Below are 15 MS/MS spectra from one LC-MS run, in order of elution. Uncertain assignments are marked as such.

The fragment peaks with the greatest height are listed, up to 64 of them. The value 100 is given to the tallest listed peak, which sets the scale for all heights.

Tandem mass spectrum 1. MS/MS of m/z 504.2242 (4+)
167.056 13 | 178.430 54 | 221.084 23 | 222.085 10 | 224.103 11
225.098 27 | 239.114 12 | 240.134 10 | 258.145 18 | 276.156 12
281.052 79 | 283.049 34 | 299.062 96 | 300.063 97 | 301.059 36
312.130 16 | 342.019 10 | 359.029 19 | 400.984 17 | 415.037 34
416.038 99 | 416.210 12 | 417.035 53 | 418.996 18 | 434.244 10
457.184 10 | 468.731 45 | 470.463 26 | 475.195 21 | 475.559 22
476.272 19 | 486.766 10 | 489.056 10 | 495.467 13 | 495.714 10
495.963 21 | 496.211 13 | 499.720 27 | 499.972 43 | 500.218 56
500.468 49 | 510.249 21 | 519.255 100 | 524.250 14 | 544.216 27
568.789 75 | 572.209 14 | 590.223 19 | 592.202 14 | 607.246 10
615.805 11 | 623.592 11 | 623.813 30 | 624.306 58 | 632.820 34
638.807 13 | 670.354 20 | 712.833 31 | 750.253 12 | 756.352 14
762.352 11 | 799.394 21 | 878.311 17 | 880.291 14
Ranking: {"HSSYS(+27.99)C(+57.02)QVTHEGHTVEK": "90%"}
Share of listed intensity explained: 45%
Bonds covered: 12 of 16
Precursor neutral mass: 2012.868 Da
Peak annotations: 519.255 is y9++ | 568.789 is y10++ | 624.306 is y11-NH3++ | 500.218 is p-NH3++++ isotope | 500.468 is p-NH3++++ 2nd isotope | 468.731 is y8++ | 499.972 is p-NH3++++ | 632.820 is y11++ | 712.833 is y12++ | 623.813 is y11-H2O++ | 225.098 is b2+ | 499.720 is p-H2O++++ | 475.559 is y12+++ | 475.195 is b4+ | 510.249 is y9-H2O++ | 799.394 is y7+ | 670.354 is y6+ | 590.223 is b5+ | 476.272 is y4+ | 258.145 is y2-H2O+ | 878.311 is b7+ | 312.130 is b3+ | 572.209 is b5-H2O+ | 276.156 is y2+ | 750.253 is b6+ | 457.184 is b4-H2O+

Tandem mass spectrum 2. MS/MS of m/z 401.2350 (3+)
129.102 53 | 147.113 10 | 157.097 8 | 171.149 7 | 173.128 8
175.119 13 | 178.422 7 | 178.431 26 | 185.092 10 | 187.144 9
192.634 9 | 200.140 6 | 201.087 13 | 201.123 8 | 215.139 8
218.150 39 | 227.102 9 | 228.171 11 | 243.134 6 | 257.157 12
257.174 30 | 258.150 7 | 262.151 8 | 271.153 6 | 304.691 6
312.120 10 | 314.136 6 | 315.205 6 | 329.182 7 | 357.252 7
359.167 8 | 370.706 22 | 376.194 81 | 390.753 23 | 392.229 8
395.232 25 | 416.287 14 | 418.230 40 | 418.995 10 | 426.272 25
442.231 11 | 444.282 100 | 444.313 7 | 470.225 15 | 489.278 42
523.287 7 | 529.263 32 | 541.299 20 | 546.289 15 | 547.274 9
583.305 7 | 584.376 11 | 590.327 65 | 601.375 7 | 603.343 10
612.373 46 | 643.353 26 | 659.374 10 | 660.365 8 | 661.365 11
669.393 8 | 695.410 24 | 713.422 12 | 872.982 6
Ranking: {"KVEK(+27.99)VTISNR": "90%"}
Share of listed intensity explained: 32%
Bonds covered: 6 of 9
Precursor neutral mass: 1200.683 Da
Peak annotations: 376.194 is y3+ | 590.327 is y5+ | 612.373 is b5+ | 489.278 is y4+ | 395.232 is p-H2O+++ | 695.410 is b6-H2O+ | 175.119 is y1+ | 713.422 is b6+ | 257.157 is b4++ | 228.171 is b2+ | 584.376 is a5+ | 359.167 is y3-NH3+ | 271.153 is y2-H2O+

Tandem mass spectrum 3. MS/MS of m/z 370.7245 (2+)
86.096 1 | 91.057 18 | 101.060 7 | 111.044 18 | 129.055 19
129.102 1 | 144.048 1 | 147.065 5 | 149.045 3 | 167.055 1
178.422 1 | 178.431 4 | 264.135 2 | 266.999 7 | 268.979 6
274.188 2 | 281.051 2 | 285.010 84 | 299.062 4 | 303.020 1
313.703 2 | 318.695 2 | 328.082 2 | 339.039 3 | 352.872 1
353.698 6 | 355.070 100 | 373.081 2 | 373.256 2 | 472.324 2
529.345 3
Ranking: {"NPGVVVR": "90%"}
Share of listed intensity explained: 3%
Bonds covered: 5 of 6
Source protein: Bactericidal permeability-increasing protein (BPI, P17213)
Precursor neutral mass: 739.434 Da
Peak annotations: 529.345 is y5+ | 274.188 is y2+ | 313.703 is y6++ | 472.324 is y4+ | 373.256 is y3+

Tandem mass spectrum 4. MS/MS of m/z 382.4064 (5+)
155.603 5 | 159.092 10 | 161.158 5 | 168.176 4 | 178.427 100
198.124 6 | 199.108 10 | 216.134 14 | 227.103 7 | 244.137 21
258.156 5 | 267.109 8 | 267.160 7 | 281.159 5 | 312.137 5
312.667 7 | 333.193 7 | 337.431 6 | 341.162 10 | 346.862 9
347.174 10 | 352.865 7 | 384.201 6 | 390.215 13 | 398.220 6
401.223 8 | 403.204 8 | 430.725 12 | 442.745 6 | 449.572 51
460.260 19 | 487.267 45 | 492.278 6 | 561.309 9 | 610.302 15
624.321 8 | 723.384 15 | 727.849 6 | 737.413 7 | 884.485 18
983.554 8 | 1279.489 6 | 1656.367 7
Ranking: {"SKMLTPEHVFIHPGWK as its M+1 isotope": "99%"}
Share of listed intensity explained: 63%
Bonds covered: 11 of 15
Source protein: Complement C1s subcomponent (C1S, P09871)
Precursor neutral mass: 1906.996 Da (M+1 peak)
Peak annotations: 449.572 is y11+++ | 487.267 is y4+ | 244.137 is y4++ | 460.260 is b4+ | 884.485 is y7+ | 610.302 is int PEHVF | 723.384 is int PEHVFI | 216.134 is b2+ | 390.215 is y3+ | 199.108 is b2-NH3+ | 341.162 is int PGW | 159.092 is imm W | 347.174 is b3+ | 561.309 is b5+ | 624.321 is y5+ | 267.109 is int EH | 983.554 is y8+ | 227.103 is int PE | 312.667 is y5++ | 333.193 is y2+ | 737.413 is y6+ | 198.124 is b2-H2O+ | 442.745 is y7++ | 398.220 is int FIH | 384.201 is int HVF | 492.278 is y8++ | 281.159 is b5++

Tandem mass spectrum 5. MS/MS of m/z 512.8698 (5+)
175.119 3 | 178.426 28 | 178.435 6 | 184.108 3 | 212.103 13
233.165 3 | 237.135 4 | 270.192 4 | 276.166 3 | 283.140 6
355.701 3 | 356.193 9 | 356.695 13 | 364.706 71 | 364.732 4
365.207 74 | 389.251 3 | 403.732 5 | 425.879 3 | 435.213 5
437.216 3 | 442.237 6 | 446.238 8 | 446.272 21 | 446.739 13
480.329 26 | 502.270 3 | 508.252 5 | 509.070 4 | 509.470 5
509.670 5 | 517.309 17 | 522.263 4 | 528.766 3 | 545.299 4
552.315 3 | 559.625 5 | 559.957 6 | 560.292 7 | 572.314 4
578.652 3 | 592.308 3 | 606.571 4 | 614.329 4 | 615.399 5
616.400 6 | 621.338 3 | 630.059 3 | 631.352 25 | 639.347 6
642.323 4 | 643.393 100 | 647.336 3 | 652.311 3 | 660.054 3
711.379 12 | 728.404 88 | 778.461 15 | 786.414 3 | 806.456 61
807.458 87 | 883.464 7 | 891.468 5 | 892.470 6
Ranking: {"HVAEAIC(+57.02)KEQHLFLPFSYKNK as its M+1 isotope": "90%"}
Share of listed intensity explained: 9%
Bonds covered: 11 of 20
Source protein: Apolipoprotein B-100 (APOB, P04114)
Precursor neutral mass: 2559.313 Da (M+1 peak)
Peak annotations: 883.464 is y7+ | 560.292 is b14+++ 2nd isotope | 442.237 is y7++ | 639.347 is y5+ | 559.957 is b14+++ isotope | 435.213 is b11+++ | 508.252 is b5+ | 559.625 is b14+++ | 509.070 is p-H2O^5 | 237.135 is b2+ | 572.314 is y9++ | 389.251 is y3+ | 621.338 is b6+ | 437.216 is b4+ | 552.315 is y4+ | 786.414 is y6+ | 652.311 is b11++

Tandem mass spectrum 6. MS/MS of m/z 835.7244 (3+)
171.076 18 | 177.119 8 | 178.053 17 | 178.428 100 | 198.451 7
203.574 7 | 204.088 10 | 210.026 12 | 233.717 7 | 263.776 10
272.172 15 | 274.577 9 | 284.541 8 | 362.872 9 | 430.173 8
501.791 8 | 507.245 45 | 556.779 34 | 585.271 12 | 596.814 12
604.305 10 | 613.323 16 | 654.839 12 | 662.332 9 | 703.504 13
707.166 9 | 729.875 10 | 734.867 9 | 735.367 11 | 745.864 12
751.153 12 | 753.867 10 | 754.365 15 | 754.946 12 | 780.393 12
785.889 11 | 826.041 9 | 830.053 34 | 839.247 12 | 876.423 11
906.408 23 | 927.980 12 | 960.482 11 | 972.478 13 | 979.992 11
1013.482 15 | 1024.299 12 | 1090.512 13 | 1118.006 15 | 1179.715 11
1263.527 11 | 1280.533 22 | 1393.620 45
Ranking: {"DQTIRFDHVIT(+27.99)NMNNNYEPR": "40%"}
Precursor neutral mass: 2504.151 Da
Peak annotations: 507.245 is b8++ | 1393.620 is y11+ | 556.779 is b9++ | 830.053 is p-NH3+++ | 906.408 is y7+ | 1280.533 is y10+ | 613.323 is b10++ | 272.172 is y2+ | 1013.482 is b8+ | 876.423 is b7+ | 735.367 is b12++ isotope | 734.867 is b12++

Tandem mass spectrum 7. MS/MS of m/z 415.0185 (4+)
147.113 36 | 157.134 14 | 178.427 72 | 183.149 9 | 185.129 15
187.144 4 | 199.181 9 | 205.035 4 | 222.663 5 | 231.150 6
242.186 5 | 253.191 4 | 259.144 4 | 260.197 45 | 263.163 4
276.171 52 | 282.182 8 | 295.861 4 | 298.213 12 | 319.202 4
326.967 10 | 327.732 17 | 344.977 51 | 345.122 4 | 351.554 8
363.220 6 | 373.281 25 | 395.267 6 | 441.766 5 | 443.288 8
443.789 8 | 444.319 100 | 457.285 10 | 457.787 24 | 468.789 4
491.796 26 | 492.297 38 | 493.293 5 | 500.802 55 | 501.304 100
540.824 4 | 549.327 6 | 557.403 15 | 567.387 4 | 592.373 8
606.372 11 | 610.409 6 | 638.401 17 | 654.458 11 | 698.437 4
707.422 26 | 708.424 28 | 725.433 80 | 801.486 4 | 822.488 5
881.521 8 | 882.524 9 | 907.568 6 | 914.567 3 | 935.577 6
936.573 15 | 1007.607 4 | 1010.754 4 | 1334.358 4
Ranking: {"FKPIRTGISPLALIK as its M+3 isotope": "99%"}
Share of listed intensity explained: 58%
Bonds covered: 8 of 14
Source protein: Apolipoprotein B-100 (APOB, P04114)
Precursor neutral mass: 1656.045 Da (M+3 peak)
Peak annotations: 444.319 is y4+ | 501.304 is b9++ isotope | 500.802 is b9++ | 276.171 is b2+ | 260.197 is y2+ | 492.297 is b9-H2O++ isotope | 147.113 is y1+ | 491.796 is b9-H2O++ | 373.281 is y3+ | 457.787 is b8++ isotope | 638.401 is int PIRTGI | 327.732 is y6++ | 185.129 is int LA | 557.403 is y5+ | 157.134 is int LA-CO | 298.213 is int LAL | 654.458 is y6+ | 457.285 is b8++ | 282.182 is int PLA | 549.327 is b10++ | 395.267 is int PLAL | 242.186 is y2-H2O+ | 222.663 is y4++ | 259.144 is b2-NH3+ | 187.144 is y3++

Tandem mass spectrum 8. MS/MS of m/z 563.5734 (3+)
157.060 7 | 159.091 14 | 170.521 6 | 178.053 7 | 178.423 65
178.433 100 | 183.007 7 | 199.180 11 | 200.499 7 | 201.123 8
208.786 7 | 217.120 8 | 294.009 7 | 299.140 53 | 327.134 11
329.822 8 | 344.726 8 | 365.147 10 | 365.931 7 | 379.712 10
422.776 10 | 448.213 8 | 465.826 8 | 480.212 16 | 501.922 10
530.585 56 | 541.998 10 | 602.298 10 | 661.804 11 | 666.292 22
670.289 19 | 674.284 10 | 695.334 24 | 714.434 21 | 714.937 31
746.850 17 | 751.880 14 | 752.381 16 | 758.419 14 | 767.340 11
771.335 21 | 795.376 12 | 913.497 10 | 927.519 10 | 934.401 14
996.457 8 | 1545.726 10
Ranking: {"YYWGGQYTW(+3.99)DM(+15.99)AK": "40%"}
Precursor neutral mass: 1687.698 Da
Peak annotations: 299.140 is a2+ | 771.335 is y6+ | 670.289 is y5+ | 480.212 is y4+ | 159.091 is imm W | 934.401 is y7+ | 327.134 is b2+ | 201.123 is y2-NH3+

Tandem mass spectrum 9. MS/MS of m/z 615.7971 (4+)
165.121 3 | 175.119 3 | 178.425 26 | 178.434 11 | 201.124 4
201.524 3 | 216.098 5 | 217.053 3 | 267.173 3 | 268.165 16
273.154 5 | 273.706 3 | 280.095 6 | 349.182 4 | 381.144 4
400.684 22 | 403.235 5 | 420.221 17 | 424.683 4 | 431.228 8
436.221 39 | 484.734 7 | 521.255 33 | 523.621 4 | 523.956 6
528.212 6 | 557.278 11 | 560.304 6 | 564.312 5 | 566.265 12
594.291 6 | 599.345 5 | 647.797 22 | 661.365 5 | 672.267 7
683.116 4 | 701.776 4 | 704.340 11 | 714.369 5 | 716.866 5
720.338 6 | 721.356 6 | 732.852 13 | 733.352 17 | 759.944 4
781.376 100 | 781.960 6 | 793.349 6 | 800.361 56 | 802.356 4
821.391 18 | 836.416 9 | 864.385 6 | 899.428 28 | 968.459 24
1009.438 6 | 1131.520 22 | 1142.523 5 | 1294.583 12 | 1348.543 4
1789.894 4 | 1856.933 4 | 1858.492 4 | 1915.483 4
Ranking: {"SGKFTC(+47.98)KVPGLYYFTYHASSR": "80%"}
Precursor neutral mass: 2459.159 Da
Peak annotations: 781.376 is y13++ | 800.361 is b7+ | 521.255 is y13+++ | 899.428 is b8+ | 968.459 is y8+ | 647.797 is y10++ | 400.684 is b7++ | 1131.520 is y9+ | 821.391 is y7+ | 733.352 is y12++ isotope | 420.221 is b4+ | 268.165 is int PGL | 732.852 is y12++ | 566.265 is y9++ | 1294.583 is y10+ | 557.278 is y5+ | 704.340 is y11++ | 431.228 is int PGLY | 672.267 is b6+ | 484.734 is y8++ | 528.212 is int KFTC(+47.98) | 594.291 is int PGLYY | 280.095 is int C(+47.98)K | 720.338 is y6+ | 273.154 is b3+ | 349.182 is y3+ | 381.144 is int TC(+47.98)K | 175.119 is y1+

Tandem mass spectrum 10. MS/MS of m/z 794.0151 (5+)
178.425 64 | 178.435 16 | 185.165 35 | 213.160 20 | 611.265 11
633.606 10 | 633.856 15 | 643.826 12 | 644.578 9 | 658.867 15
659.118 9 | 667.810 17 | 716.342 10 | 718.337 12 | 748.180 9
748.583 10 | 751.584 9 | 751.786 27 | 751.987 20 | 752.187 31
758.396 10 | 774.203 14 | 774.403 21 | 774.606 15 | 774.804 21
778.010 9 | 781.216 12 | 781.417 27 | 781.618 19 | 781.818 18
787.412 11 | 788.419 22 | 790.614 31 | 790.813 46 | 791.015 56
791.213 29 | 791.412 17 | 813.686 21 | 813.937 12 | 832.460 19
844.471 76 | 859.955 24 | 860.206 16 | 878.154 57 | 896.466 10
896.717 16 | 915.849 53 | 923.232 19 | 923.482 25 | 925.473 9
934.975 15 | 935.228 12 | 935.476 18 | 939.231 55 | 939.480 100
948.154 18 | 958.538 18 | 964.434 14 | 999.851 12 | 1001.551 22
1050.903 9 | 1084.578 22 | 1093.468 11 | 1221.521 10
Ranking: {"VIGNMGQTM(+31.99)EQLTPELKSSILKC(+57.02)VQSTKPSLM(+15.99)IQK": "20%", "VIGNM(+31.99)GQTMEQLTPELKSSILKC(+57.02)VQSTKPSLM(+15.99)IQK": "20%"}
The site of the modification is ambiguous.
Precursor neutral mass: 3965.039 Da
Peak annotations (best match): 844.471 is y22+++ | 878.154 is y23+++ | 791.015 is p-NH3^5 2nd isotope | 915.849 is y24+++ | 790.813 is p-NH3^5 isotope | 185.165 is a2+ | 752.187 is y33^5 3rd isotope | 790.614 is p-NH3^5 | 791.213 is p-NH3^5 3rd isotope | 751.786 is y33^5 isotope | 781.417 is p-CH4SO^5 isotope | 1001.551 is y26+++ | 774.804 is y34^5 3rd isotope | 774.403 is y34^5 isotope | 213.160 is b2+ | 751.987 is y33^5 2nd isotope | 781.618 is p-CH4SO^5 2nd isotope | 832.460 is y7+ | 781.818 is p-CH4SO^5 3rd isotope | 958.538 is y25+++ | 774.606 is y34^5 2nd isotope | 774.203 is y34^5 | 964.434 is b9+ | 781.216 is p-CH4SO^5 | 1093.468 is b10+ | 1221.521 is b11+ | 751.584 is y33^5

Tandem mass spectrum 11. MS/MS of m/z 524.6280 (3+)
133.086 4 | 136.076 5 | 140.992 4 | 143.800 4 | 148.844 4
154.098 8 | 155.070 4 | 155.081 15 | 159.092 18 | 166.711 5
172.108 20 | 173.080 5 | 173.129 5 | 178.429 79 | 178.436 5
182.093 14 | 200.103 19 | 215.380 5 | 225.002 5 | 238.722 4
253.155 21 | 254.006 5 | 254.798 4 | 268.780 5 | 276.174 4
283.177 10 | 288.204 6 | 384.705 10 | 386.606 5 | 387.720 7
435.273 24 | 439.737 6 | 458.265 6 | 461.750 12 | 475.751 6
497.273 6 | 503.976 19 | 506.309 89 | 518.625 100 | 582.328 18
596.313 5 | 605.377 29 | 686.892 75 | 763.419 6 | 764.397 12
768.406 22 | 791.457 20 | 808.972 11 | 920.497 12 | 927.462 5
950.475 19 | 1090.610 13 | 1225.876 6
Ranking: unidentified
Precursor neutral mass: 1570.862 Da

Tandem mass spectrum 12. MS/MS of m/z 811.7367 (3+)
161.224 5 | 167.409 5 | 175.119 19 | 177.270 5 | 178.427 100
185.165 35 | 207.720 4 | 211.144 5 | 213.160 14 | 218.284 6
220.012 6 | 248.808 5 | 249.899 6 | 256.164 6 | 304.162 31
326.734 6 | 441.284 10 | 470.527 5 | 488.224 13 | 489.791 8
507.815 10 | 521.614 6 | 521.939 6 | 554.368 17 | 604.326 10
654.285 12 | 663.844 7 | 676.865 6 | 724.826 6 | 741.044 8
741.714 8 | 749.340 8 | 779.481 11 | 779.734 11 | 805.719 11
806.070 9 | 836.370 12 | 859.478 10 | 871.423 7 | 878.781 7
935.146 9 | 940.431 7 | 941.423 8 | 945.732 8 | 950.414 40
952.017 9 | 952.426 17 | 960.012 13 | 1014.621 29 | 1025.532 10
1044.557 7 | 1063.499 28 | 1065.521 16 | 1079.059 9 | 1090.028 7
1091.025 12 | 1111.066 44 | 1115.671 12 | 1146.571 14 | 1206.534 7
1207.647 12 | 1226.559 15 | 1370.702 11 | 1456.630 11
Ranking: unidentified
Precursor neutral mass: 2432.188 Da

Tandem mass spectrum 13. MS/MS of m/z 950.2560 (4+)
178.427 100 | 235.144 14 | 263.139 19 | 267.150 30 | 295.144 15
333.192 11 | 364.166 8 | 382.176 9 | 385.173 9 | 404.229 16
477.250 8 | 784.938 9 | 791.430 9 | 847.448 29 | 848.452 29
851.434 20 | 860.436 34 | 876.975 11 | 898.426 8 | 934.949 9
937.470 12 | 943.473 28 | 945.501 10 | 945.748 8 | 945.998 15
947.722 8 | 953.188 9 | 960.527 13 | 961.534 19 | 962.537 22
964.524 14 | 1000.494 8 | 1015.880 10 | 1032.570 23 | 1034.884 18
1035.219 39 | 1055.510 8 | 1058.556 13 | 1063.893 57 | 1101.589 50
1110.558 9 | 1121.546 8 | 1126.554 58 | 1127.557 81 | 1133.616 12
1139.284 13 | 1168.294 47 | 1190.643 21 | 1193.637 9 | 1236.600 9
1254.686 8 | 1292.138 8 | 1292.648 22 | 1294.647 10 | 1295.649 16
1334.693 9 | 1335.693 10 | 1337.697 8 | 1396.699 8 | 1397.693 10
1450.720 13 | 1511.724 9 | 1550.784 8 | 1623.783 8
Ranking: {"FFSLLSGSLNSHGLELNADILGTDKINSGAHKATLR as its M+1 isotope": "60%"}
Precursor neutral mass: 3796.995 Da (M+1 peak)
Peak annotations: 1063.893 is y31+++ | 1101.589 is y32+++ | 1168.294 is y34+++ | 1035.219 is y30+++ isotope | 267.150 is a2+ | 1034.884 is y30+++ | 295.144 is b2+ | 945.998 is p-NH3++++ isotope | 1139.284 is y33+++ | 945.501 is p-H2O++++ | 1015.880 is y29+++ | 382.176 is b3+ | 784.938 is y15++ | 945.748 is p-NH3++++ | 364.166 is b3-H2O+ | 477.250 is b4-H2O+

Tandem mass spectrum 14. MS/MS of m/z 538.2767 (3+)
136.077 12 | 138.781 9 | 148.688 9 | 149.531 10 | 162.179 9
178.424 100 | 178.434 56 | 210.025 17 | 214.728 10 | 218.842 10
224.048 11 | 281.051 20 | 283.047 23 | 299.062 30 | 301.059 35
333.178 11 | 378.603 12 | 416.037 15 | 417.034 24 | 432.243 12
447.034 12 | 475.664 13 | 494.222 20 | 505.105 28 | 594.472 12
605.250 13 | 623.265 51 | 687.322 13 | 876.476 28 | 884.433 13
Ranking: {"VSRFVTWIEGMMR as its M+1 isotope": "90%"}
Share of listed intensity explained: 18%
Bonds covered: 3 of 12
Source protein: Apolipoprotein(a) (LPA, P08519)
Precursor neutral mass: 1611.808 Da (M+1 peak)
Peak annotations: 623.265 is y5+ | 876.476 is b7+ | 494.222 is y4+ | 605.250 is y5-H2O+

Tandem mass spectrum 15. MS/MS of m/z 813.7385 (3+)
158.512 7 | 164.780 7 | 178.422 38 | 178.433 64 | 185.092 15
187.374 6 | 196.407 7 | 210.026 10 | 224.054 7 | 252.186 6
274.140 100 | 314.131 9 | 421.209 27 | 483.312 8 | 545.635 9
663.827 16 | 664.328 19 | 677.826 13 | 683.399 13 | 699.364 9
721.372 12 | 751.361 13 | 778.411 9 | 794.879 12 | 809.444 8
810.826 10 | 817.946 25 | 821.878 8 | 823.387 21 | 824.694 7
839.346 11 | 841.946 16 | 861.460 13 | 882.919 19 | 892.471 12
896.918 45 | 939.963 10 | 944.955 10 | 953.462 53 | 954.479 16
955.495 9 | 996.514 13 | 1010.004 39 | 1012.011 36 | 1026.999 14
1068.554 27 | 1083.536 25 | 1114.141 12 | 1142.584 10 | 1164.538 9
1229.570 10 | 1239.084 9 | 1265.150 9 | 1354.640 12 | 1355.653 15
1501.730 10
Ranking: {"KGHIYQGSEAD(-18.01)SVFSGFLIFPSA": "10%", "KGHIYQGS(-18.01)EADSVFSGFLIFPSA": "10%", "KGHIYQGSEADS(-18.01)VFSGFLIFPSA": "10%", "KGHIYQGSE(-18.01)ADSVFSGFLIFPSA": "5%"}
The site of the modification is ambiguous.
Precursor neutral mass: 2438.194 Da
Peak annotations (best match): 274.140 is y3+ | 953.462 is b18++ | 896.918 is b17++ | 1010.004 is b19++ | 421.209 is y4+ | 1083.536 is b20++ | 823.387 is b16++ | 1355.653 is b13+ isotope | 751.361 is b14++ | 677.826 is b13++ | 794.879 is b15++ | 1354.640 is b13+ | 944.955 is b18-NH3++

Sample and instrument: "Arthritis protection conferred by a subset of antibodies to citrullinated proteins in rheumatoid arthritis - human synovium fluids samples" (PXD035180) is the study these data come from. The sample was taken from Homo sapiens. Synovial fluid from rheumatoid arthritis patients was subjected to immunoprecipitation with monoclonal anti-citrullinated protein antibodies (E4, L2, and the non-citrulline-binding mutant E4m) to identify captured proteins. Sample details: material: synovial fluid, immunoprecipitated; clinical group: rheumatoid arthritis. Proteins were proteolysed with trypsin. Note that the data were acquired on Orbitrap Fusion Lumos with HCD fragmentation.